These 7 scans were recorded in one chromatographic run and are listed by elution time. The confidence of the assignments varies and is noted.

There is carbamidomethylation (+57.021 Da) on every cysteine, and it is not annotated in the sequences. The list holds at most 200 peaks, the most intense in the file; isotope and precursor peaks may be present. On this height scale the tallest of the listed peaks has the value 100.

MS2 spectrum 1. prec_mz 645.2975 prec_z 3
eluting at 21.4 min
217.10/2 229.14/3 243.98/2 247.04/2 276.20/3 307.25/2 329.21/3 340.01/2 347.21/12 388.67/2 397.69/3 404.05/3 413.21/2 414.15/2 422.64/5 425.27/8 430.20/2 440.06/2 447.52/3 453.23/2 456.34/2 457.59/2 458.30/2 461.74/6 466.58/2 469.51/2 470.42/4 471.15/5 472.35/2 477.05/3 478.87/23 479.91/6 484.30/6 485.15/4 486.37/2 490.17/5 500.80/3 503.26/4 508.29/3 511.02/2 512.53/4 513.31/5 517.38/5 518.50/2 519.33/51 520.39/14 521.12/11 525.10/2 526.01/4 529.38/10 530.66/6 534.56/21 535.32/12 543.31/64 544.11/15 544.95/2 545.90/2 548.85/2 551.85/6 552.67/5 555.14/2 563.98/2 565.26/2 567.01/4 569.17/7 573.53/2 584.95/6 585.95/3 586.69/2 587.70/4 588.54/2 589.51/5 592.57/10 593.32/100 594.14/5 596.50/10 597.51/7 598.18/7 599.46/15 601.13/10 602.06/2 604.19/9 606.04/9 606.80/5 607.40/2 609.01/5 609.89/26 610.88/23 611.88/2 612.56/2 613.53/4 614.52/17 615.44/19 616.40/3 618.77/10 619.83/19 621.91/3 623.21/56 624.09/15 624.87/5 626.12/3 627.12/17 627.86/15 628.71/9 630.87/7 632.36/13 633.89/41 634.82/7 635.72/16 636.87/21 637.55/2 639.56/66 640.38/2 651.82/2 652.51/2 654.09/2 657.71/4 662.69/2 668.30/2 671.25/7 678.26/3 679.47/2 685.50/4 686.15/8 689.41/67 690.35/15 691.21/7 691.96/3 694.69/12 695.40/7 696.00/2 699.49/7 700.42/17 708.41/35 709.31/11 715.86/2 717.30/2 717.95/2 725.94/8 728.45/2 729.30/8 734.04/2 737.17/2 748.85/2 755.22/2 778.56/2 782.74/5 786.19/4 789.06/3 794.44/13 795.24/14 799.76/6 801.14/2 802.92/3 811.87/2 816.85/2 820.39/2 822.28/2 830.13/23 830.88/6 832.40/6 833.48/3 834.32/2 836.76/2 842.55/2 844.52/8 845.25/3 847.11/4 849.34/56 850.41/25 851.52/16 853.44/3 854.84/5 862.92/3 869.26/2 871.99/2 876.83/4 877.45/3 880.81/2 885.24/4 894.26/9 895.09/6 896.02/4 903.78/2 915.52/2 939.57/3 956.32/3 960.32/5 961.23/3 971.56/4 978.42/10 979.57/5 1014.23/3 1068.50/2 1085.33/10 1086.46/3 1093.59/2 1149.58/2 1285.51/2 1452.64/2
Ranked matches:
- FKAHDENNECGIGDTVK (prob. 0.99)
Molecular formula: C80H124N24O30S
Error: +3.7 ppm
Intensity explained: 40%
What each peak is:
- 276.20: b2
- 347.21: y3 or b3
- 425.27: y8++
- 478.87: b8++
- 484.30: b4
- 519.33: y5
- 520.39: y5 isotope
- 543.31: b9++
- 596.50: y16+++
- 599.46: b5
- 604.19: y11++
- 615.44: y6-NH3
- 616.40: y6-NH3 isotope
- 623.21: b10++
- 632.36: y6
- 639.56: precursor-H2O+++
- 689.41: y7
- 690.35: y7 isotope
- 708.41: b12++
- 794.44: y14++ or b14++
- 830.13: y15++
- 849.34: y8
- 850.41: y8 isotope
- 894.26: y16++ or b16++
- 978.42: y9
- 979.57: y9 isotope
- 1085.33: b9
- 1086.46: b9 isotope

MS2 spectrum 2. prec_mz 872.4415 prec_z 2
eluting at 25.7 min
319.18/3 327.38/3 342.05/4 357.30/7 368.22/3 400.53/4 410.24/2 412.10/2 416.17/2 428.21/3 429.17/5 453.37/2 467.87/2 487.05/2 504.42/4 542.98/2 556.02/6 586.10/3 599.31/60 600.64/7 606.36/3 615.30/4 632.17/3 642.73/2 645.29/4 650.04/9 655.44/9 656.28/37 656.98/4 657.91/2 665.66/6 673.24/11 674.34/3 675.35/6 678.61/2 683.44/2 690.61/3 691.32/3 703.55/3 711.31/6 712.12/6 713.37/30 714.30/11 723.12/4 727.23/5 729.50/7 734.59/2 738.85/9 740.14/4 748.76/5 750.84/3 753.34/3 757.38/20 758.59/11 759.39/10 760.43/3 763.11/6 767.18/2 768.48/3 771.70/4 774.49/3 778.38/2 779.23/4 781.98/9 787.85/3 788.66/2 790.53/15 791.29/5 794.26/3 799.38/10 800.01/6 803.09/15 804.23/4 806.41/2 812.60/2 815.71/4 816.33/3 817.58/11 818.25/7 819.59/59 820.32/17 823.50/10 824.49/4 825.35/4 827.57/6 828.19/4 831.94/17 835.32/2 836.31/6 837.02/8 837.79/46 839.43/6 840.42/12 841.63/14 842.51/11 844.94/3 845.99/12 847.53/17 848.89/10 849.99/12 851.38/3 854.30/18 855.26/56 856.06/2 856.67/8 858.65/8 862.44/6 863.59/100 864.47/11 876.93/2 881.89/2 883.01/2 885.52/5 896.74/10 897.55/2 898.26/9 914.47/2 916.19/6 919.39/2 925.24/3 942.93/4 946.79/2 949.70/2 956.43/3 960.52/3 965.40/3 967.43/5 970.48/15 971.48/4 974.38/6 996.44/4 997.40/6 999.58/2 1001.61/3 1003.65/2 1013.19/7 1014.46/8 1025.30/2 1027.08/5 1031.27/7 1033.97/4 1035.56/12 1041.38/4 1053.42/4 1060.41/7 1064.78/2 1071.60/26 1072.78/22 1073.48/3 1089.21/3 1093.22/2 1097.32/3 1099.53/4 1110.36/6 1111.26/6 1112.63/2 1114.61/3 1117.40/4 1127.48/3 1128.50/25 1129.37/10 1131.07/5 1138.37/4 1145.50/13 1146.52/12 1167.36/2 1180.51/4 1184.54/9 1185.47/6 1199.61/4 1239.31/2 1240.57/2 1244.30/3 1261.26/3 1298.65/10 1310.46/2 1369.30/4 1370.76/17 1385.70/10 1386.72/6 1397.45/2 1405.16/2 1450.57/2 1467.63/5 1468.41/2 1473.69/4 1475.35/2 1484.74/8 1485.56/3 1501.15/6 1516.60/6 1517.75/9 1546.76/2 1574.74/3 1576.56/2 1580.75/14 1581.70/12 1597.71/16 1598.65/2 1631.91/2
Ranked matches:
- QVMSNLTEQNPQNIK (prob. 0.99)
Molecular formula: C72H122N22O26S
Error: +3.6 ppm
Intensity explained: 35%
What each peak is:
- 342.05: b3-NH3
- 428.21: b4-H2O
- 429.17: b4-NH3
- 599.31: y5
- 645.29: a6
- 650.04: y11++
- 655.44: b6-H2O
- 656.28: b6-NH3
- 673.24: b6
- 674.34: b6 isotope
- 713.37: y6
- 714.30: y6 isotope
- 757.38: b7-NH3
- 863.59: precursor-H2O++
- 970.48: y8
- 971.48: y8 isotope
- 1014.46: b9-NH3
- 1071.60: y9
- 1127.48: b10-H2O
- 1128.50: b10-NH3
- 1129.37: b10-NH3 isotope
- 1145.50: b10
- 1184.54: y10
- 1185.47: y10 isotope
- 1298.65: y11
- 1370.76: b12
- 1385.70: y12
- 1386.72: y12 isotope
- 1467.63: b13-NH3
- 1484.74: b13
- 1485.56: b13 isotope
- 1580.75: b14-NH3
- 1581.70: b14-NH3 isotope
- 1597.71: b14
- 1598.65: b14 isotope

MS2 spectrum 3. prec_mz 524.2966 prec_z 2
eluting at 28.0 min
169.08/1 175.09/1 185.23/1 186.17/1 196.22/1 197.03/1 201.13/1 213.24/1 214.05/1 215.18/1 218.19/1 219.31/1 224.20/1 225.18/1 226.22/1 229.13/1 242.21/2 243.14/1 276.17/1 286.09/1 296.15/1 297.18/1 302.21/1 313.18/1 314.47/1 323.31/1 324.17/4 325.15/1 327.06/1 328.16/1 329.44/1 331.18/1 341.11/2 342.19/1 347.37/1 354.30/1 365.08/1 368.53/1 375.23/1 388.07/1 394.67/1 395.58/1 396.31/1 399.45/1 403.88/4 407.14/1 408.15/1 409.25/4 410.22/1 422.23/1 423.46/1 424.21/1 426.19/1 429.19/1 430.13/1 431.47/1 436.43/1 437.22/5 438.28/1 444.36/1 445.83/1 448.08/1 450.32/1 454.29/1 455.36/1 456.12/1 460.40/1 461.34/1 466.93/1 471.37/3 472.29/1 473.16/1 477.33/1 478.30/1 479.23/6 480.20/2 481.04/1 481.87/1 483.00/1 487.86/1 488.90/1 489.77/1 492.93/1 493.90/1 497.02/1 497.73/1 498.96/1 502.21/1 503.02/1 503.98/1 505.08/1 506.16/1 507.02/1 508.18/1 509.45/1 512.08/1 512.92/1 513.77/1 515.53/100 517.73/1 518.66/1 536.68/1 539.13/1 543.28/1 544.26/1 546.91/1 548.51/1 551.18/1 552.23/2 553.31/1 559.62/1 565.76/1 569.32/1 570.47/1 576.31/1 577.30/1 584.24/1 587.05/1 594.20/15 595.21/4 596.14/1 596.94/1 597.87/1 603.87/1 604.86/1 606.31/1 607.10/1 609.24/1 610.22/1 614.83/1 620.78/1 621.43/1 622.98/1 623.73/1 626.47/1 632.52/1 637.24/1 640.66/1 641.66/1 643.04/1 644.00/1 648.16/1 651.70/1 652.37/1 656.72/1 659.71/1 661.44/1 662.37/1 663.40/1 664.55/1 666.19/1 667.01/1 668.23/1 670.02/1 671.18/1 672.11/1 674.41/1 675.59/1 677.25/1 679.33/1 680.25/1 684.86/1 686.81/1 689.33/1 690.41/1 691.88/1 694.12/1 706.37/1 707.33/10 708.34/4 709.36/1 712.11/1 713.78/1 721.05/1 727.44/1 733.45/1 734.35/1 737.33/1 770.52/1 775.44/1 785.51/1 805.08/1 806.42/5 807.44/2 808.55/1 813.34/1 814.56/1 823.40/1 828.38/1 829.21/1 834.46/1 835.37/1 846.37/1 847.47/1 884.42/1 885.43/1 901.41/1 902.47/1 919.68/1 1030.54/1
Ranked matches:
- QLVIDGGFAK (prob. 0.90)
Molecular formula: C48H78N12O14
Error: +2.5 ppm
Intensity explained: 77%
What each peak is:
- 324.17: b3-NH3
- 341.11: b3
- 403.88: y8++
- 437.22: b4-NH3
- 438.28: b4-NH3 isotope
- 479.23: y5
- 480.20: y5 isotope
- 515.53: precursor-H2O++
- 552.23: b5-NH3
- 553.31: b5-NH3 isotope
- 594.20: y6
- 595.21: y6 isotope
- 707.33: y7
- 708.34: y7 isotope
- 806.42: y8
- 807.44: y8 isotope

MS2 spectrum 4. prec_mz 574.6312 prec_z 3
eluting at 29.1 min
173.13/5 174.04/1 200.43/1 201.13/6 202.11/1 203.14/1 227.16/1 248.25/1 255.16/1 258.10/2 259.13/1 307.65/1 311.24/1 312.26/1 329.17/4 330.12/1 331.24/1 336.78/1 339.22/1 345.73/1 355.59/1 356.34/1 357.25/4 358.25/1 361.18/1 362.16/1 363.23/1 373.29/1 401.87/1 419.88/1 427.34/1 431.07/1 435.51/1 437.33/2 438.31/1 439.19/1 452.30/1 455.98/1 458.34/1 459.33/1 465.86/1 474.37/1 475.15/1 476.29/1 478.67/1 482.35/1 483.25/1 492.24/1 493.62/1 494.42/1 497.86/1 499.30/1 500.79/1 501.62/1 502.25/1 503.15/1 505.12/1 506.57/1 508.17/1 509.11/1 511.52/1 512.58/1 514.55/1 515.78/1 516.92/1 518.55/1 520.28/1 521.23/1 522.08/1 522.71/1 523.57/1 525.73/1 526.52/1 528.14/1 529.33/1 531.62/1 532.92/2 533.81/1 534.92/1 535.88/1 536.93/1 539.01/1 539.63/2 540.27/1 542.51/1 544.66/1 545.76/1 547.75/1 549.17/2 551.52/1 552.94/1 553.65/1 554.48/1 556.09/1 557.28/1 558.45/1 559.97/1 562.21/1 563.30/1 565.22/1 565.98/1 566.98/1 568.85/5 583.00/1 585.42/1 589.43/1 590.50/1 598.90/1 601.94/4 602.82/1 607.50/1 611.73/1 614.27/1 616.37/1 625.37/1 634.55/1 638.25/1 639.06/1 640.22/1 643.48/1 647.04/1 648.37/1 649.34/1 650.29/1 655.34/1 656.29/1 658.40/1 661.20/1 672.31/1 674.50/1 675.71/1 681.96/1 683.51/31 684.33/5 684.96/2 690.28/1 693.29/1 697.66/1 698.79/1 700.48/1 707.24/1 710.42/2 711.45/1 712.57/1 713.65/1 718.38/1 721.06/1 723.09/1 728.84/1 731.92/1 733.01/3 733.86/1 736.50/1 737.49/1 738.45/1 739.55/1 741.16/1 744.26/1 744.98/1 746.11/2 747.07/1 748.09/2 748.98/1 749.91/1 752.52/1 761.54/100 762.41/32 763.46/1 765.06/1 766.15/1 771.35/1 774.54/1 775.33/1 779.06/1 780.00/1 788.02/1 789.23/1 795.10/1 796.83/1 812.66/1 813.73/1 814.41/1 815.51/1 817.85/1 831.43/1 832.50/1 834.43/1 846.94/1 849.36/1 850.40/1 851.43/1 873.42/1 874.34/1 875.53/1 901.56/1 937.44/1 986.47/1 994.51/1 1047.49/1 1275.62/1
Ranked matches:
- SLGVYSEIYPHDITK (prob. 0.90)
Molecular formula: C79H120N18O25
Error: +2.7 ppm
Intensity explained: 63%
What each peak is:
- 173.13: a2
- 201.13: b2
- 258.10: b3
- 357.25: b4
- 358.25: b4 isotope
- 437.33: y7++
- 549.17: y9-H2O++
- 568.85: precursor-H2O+++
- 601.94: y10++
- 683.51: y11++
- 733.01: y12++
- 761.54: y13++

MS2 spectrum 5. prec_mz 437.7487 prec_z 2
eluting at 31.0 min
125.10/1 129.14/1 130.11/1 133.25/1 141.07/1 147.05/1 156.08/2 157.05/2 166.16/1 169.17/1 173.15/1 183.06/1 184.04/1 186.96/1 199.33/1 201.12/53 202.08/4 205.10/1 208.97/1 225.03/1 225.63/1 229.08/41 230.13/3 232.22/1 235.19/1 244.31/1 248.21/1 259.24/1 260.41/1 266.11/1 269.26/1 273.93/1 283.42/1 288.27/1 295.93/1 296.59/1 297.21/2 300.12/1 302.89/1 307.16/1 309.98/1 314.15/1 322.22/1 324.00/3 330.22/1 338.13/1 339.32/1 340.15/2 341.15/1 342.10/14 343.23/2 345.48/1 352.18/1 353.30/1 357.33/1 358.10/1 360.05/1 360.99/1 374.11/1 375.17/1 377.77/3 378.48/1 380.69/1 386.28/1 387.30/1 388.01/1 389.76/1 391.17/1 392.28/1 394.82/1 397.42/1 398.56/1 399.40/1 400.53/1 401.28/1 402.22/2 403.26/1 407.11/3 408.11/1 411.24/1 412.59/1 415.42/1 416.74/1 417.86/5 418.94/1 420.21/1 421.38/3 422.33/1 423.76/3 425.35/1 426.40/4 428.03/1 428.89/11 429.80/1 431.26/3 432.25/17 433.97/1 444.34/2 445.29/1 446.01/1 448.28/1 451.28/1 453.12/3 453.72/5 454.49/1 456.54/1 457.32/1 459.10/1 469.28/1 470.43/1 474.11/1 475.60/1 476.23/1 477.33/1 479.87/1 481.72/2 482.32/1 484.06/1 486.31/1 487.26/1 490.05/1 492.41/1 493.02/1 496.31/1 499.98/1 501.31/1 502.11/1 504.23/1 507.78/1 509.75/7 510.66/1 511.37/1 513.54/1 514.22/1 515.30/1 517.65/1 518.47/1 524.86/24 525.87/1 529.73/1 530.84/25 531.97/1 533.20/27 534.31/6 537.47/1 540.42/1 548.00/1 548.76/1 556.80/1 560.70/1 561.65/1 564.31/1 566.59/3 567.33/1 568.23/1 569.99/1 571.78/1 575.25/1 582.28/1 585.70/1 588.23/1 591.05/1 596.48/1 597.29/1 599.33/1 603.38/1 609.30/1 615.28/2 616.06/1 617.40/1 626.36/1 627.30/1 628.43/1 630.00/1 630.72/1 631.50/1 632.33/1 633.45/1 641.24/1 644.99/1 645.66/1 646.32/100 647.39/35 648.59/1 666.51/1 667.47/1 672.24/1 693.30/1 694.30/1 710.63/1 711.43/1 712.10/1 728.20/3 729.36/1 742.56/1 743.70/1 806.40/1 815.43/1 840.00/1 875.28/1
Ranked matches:
- DILGDLTK (prob. 0.50)
- VEIISGEK (prob. 0.05)
More than one peptide fits the precursor and some of the fragments.
What each peak is, assuming the first:
- 201.12: a2
- 229.08: b2
- 342.10: b3
- 428.89: precursor-H2O++
- 533.20: y5
- 534.31: y5 isotope
- 646.32: y6
- 647.39: y6 isotope
- 728.20: b7
- 729.36: b7 isotope

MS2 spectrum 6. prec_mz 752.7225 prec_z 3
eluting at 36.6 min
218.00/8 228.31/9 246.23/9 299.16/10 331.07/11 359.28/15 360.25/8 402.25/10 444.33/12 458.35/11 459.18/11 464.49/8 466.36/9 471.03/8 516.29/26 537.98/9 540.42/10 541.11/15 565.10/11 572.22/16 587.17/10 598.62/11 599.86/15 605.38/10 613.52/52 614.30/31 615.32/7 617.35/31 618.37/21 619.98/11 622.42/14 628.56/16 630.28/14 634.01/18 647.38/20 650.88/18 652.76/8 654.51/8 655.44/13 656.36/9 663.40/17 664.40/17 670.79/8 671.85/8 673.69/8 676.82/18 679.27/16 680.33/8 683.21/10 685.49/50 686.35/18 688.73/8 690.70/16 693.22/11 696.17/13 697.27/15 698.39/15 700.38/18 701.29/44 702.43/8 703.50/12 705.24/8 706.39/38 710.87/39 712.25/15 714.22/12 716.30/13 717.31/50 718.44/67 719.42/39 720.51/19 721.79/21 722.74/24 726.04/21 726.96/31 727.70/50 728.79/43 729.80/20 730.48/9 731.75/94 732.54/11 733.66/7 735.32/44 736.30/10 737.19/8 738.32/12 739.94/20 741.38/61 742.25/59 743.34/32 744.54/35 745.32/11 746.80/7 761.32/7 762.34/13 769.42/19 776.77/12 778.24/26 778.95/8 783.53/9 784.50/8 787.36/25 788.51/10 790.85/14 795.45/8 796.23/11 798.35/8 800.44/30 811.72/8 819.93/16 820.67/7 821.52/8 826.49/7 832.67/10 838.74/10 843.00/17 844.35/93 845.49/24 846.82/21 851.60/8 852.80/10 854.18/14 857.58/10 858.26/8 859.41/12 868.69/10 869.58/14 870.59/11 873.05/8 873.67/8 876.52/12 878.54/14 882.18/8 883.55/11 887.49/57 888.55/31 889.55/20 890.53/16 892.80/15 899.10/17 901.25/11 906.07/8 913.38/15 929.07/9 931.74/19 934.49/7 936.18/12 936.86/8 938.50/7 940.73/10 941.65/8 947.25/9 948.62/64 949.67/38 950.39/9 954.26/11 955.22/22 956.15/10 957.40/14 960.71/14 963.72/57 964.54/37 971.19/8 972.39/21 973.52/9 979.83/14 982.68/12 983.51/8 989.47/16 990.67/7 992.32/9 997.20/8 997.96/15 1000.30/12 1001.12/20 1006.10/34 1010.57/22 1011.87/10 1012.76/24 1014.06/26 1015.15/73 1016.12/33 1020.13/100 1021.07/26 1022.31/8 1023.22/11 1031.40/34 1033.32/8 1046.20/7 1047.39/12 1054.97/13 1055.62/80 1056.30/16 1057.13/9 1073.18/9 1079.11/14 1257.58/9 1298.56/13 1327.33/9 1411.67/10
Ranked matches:
- NIASDAGTDWPQLSVEQIIAK (prob. 0.90)
Molecular formula: C99H158N26O34
Error: +1.0 ppm
Intensity explained: 22%
What each peak is:
- 218.00: y2
- 299.16: b3
- 331.07: y3
- 444.33: y4
- 516.29: b10++
- 565.10: y10++ or b11++
- 572.22: b6 or y5
- 613.52: y11++
- 685.49: b13++
- 701.29: y6
- 702.43: y6 isotope
- 706.39: y12++
- 746.80: precursor-H2O+++
- 800.44: y7
- 843.00: y15++ or b16++
- 878.54: y16++
- 887.49: y8
- 888.55: y8 isotope
- 936.18: y17++
- 963.72: b18++
- 1015.15: y19++
- 1020.13: b19++
- 1031.40: b10
- 1055.62: b20++
- 1411.67: y12

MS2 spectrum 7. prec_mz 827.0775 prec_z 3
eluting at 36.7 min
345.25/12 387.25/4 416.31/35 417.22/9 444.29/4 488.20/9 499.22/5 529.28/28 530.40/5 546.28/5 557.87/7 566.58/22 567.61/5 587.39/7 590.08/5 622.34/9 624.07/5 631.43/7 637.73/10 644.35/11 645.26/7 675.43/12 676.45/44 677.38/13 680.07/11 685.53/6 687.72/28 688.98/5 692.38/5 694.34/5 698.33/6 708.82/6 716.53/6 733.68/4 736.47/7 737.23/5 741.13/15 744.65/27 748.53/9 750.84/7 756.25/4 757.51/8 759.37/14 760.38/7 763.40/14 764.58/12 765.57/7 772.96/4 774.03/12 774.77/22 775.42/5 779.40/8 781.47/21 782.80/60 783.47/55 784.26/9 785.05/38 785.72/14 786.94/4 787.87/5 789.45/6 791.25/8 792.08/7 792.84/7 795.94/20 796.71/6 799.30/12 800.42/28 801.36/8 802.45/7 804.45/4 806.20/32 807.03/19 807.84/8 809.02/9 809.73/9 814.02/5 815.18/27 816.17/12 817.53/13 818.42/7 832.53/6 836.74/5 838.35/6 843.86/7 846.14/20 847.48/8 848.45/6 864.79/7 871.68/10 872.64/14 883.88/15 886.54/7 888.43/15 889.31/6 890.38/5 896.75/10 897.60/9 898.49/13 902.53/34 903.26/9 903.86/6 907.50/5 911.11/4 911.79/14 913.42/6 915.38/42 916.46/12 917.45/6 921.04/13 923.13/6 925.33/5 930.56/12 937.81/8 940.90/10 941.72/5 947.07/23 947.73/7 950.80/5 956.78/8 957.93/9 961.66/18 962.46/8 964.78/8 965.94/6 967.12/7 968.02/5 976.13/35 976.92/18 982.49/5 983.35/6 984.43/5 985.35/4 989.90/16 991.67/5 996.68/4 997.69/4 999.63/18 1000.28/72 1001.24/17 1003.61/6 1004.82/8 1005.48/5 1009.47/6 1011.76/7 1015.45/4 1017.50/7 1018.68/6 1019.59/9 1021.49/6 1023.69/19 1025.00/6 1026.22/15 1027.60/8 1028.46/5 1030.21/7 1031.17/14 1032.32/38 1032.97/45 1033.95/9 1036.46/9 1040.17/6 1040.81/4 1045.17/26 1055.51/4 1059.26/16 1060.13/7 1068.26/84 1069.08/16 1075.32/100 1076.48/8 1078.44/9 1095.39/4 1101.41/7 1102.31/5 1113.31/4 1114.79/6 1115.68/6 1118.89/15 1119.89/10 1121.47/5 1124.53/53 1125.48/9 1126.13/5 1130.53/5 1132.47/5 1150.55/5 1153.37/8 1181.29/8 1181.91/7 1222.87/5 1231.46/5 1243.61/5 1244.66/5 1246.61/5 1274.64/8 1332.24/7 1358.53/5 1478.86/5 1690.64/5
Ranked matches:
- LENTETGAVSQLDCDGLFIAIGR (prob. 0.99)
Molecular formula: C105H171N29O38S
Error: +1.9 ppm
Intensity explained: 30%
What each peak is:
- 345.25: y3
- 416.31: y4
- 417.22: y4 isotope
- 529.28: y5
- 530.40: y5 isotope
- 587.39: b5
- 622.34: b12++
- 675.43: y12++
- 676.45: y6
- 677.38: y6 isotope
- 680.07: b13++
- 782.80: y14++
- 789.45: y7
- 799.30: b8-NH3
- 817.53: b15++
- 846.14: b16++
- 896.75: y17++
- 898.49: b9-NH3
- 902.53: b17++
- 915.38: b9
- 916.46: b9 isotope
- 947.07: y18++
- 961.66: y9
- 976.13: b18++
- 1023.69: b19-H2O++
- 1032.97: b19++
- 1068.26: b20++
- 1118.89: y21++
- 1121.47: y10
- 1124.53: b21++
- 1130.53: b11
- 1243.61: b12
- 1690.64: b16

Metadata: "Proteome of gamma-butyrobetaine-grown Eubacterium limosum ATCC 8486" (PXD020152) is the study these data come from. Origin (species): Eubacterium limosum. Sample details: strain: ATCC 8486; genome: CP019962.1; material: cells; treatment: gamma-butyrobetaine as growth substrate; dose: 50 mM; medium: defined anaerobic low salt medium. Protein cleavage by trypsin. Analysis was carried out on Orbitrap Fusion. Fragment m/z values are accurate only to about 0.5.